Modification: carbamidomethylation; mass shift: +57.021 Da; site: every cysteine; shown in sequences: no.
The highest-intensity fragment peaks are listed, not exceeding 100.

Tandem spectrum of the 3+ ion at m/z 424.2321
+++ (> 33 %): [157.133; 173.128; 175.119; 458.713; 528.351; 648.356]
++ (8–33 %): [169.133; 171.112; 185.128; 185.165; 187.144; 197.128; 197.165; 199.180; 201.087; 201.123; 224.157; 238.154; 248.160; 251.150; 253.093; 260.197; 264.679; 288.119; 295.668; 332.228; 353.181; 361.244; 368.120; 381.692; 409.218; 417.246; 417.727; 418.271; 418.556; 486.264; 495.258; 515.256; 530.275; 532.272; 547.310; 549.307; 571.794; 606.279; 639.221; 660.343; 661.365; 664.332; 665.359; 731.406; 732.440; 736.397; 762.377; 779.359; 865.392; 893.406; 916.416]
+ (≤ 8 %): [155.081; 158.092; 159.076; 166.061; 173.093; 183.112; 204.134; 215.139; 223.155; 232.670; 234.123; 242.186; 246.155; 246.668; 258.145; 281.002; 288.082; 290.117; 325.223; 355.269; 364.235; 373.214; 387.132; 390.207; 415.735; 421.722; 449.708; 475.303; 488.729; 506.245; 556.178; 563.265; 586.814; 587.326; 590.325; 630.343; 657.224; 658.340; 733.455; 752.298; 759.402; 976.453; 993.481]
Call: KLLHDDGMTIK (firm)
Calculated monoisotopic mass: 1269.6751 Da
Explained intensity: 28%
Organism: Ruegeria pomeroyi
Assigned peaks: 169.133 b3-H2O^2+, 238.154 b4-NH3^2+, 242.186 b2, 246.668 b4^2+, 260.197 y2, 288.082 int. DDG, 290.117 int. GMT, 295.668 b5-NH3^2+, 353.181 b6-NH3^2+, 355.269 b3, 361.244 y3, 364.235 int. LLH, 368.120 int. HDD, 381.692 b7-NH3^2+, 390.207 b7^2+, 418.556 precursor-NH3^3+, 449.708 y8-H2O^2+, 458.713 y8^2+, 475.303 b4-NH3, 506.245 b9^2+, 515.256 y9^2+, 532.272 y5-NH3, 549.307 y5, 571.794 y10^2+, 590.325 b5-NH3, 664.332 y6, 762.377 b7-NH3, 779.359 y7, 916.416 y8, 993.481 b9-H2O

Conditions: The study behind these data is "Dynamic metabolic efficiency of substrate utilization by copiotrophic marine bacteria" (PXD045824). Species listed for the study: Alteromonas macleodii and Ruegeria pomeroyi DSS-3. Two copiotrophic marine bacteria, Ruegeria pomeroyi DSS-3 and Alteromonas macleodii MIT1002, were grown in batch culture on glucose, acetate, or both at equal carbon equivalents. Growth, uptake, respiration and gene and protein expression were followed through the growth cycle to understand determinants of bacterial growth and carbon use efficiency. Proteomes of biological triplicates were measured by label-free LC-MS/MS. Sample details: strain: DSS-3; material: cells; medium: acetate. The proteins were cleaved with trypsin. The measurements were made on Orbitrap Fusion.